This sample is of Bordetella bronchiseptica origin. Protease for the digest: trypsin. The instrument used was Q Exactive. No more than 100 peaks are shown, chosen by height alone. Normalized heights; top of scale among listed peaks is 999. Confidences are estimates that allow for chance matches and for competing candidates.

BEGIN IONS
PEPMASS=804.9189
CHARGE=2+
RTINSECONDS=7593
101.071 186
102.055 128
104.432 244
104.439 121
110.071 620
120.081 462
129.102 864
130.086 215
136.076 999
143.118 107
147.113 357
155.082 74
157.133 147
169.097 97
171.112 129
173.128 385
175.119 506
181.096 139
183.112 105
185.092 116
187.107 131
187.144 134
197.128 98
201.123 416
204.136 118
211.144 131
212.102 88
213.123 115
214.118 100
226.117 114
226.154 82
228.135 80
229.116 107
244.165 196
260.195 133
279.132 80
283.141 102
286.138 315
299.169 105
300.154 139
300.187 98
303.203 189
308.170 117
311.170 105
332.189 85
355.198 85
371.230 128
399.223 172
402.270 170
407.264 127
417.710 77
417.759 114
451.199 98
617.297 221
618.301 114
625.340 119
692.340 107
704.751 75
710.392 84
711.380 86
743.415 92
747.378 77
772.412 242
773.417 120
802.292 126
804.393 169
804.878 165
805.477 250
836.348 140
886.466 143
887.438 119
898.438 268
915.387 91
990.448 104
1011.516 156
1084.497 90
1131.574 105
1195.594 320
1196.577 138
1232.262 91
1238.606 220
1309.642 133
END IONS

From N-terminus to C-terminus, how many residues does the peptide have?
15 residues in total.

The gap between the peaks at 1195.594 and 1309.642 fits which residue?
That is a gap of 114.048, so it matches asparagine (N) (residue mass 114.043).

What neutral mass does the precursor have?
Taking the proton mass 1.00728 off the m/z and then multiplying by 2 gives 1607.823 Da.

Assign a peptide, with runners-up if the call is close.
SLVNPSIGTDELAHR
Estimated probability: 0.99

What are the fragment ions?
* 175.12 = y1
* 625.34 = y5
* 898.44 = y8
* 1011.52 = y9
* 1195.59 = y11
* 1309.64 = y12
* 201.12 = b2
* 300.19 = b3
* 183.11 = b2-H2O
* 173.13 = a2
* 311.17 = int VNP
* 355.20 = int PSIG
* 102.06 = imm(E)
* 110.07 = imm(H)

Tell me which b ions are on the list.
b2 and b3.

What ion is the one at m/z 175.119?
Peak at m/z 175.119, assigned y1: the last residue (R), charge 1+.